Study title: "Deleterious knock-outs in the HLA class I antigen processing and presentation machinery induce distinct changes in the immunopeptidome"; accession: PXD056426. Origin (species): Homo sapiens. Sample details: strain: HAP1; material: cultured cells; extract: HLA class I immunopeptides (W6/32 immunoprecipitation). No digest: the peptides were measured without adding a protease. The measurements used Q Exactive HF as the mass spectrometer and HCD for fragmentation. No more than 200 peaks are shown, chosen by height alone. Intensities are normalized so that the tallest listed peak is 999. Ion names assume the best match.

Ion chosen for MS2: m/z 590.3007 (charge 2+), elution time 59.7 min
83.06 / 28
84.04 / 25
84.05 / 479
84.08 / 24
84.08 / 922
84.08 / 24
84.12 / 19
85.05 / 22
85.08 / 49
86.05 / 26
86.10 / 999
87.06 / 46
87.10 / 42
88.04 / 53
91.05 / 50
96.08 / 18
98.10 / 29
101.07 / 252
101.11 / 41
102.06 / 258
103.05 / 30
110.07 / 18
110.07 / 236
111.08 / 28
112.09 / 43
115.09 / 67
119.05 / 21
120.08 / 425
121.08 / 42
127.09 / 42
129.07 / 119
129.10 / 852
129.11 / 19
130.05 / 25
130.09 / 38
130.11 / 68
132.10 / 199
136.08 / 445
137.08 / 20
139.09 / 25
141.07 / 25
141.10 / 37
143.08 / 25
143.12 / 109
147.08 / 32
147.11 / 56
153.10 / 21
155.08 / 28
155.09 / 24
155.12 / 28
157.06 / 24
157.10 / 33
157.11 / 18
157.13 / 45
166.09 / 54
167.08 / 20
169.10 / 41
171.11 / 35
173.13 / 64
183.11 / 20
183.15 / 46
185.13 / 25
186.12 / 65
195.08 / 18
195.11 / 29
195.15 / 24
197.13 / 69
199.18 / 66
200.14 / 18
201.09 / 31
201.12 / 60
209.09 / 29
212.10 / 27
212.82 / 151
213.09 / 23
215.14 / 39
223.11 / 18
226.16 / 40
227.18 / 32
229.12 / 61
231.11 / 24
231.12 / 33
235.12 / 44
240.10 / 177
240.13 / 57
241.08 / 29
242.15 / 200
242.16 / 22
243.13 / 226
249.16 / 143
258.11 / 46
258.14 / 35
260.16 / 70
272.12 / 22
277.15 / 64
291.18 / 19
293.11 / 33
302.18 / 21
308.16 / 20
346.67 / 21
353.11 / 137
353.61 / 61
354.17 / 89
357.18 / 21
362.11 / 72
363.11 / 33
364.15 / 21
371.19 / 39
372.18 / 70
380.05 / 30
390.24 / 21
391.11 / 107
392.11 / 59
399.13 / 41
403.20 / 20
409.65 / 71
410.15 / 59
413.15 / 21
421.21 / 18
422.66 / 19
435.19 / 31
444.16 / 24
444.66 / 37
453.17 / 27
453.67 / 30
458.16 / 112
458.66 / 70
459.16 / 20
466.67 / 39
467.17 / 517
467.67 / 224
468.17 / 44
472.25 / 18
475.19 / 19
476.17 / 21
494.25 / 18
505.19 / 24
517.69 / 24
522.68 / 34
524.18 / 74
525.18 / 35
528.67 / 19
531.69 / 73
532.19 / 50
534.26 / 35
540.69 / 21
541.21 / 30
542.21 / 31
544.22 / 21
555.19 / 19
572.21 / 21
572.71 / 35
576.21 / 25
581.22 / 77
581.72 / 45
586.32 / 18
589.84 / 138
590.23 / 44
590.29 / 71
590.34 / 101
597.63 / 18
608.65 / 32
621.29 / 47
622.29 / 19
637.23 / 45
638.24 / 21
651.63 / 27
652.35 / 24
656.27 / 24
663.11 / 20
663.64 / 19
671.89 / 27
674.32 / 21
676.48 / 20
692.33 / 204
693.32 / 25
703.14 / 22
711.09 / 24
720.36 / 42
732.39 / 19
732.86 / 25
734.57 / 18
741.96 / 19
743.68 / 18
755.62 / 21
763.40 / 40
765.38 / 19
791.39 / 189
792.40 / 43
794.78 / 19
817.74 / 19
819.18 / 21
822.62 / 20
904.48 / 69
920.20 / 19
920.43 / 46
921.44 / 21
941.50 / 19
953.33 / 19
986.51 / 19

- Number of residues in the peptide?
  Number of residues: 10.

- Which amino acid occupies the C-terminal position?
  Leucine or isoleucine (L/I).

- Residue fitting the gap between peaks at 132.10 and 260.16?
  Peak-to-peak difference 128.06; matches glutamine (Q), residue mass 128.06.

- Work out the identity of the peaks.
  84.05 is imm(E-H2O); 84.08 is imm(K-NH3); 86.10 is imm(L/I); 87.10 is imm(L/I) iso1; 101.07 is imm(Q); 101.11 is a1; 102.06 is imm(E); 132.10 is y1; 136.08 is imm(Y); 137.08 is imm(Y) iso1; 240.13 is b2-H2O; 242.15 is y2-H2O; 243.13 is y2-NH3; 258.14 is b2; 260.16 is y2; 272.12 is int EAA; 346.67 is b6^2; 357.18 is int VEQ; 364.15 is int YEA; 371.19 is y3-H2O; 372.18 is y3-NH3; 403.20 is b3-H2O; 421.21 is b3; 435.19 is int YEAA; 621.29 is b5; 622.29 is b5 iso1; 674.32 is b6-H2O; 692.33 is b6; 693.32 is b6 iso1; 763.40 is a7; 791.39 is b7; 792.40 is b7 iso1; 920.43 is b8; 921.44 is b8 iso1

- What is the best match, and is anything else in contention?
  KEYEAAVEQL, 0.99

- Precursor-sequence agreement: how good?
  Theoretical m/z = 590.2982, thus error = +4.2 ppm.

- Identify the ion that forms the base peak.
  The ion observed at m/z 86.10 is imm(L/I). It represents the immonium ion of leucine or isoleucine.